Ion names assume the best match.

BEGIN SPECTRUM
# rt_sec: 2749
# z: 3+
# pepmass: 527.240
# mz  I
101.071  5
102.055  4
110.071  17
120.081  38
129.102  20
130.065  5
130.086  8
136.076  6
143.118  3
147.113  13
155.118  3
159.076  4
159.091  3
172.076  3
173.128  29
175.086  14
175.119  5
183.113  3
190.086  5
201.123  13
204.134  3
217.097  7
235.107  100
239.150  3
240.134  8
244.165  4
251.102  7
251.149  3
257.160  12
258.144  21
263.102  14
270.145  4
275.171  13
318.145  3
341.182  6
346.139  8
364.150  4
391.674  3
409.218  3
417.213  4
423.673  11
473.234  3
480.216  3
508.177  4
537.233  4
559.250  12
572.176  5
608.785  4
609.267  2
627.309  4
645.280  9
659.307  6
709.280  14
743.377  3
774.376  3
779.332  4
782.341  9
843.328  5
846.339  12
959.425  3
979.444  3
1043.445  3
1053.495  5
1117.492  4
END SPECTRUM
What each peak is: immonium Q 101.071 | immonium H 110.071 | immonium F 120.081 | y1-H2O+ 129.102 | y1-NH3+ 130.086 | y1+ 147.113 | int SA 159.076 | int TV-CO 173.128 | int TV-H2O 183.113 | int TV 201.123 | a2+ 235.107 | int LH 251.149 | y2-H2O+ 257.160 | y2-NH3+ 258.144 | b2+ 263.102 | y2+ 275.171 | b3-H2O+ 346.139 | b3+ 364.150 | y7-CH4SO++ 391.674 | int SALH 409.218 | y7++ 423.673 | y4-CH4SO+ 473.234 | y8++ 480.216 | y4+ 537.233 | y10++ 559.250 | y11++ 608.785 | y12-CH4SO++ 627.309 | y6-CH4SO+ 645.280 | y12++ 659.307 | y6+ 709.280 | y7-CH4SO+ 782.341 | y7+ 846.339 | y8+ 959.425 | y10-CH4SO+ 1053.495 | y10+ 1117.492
Interpretation: DFTVSALHGDM(ox)DQK (confidence 0.99)
Modified residues: oxidation on M11 | Cleavages seen: 9 of 13 | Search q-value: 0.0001 | Species: Homo sapiens

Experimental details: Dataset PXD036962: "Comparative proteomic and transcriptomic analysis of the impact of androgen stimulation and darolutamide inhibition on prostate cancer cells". Taxonomy: Homo sapiens. Enzyme used for proteolysis: trypsin. Setup: Q Exactive Plus, HCD.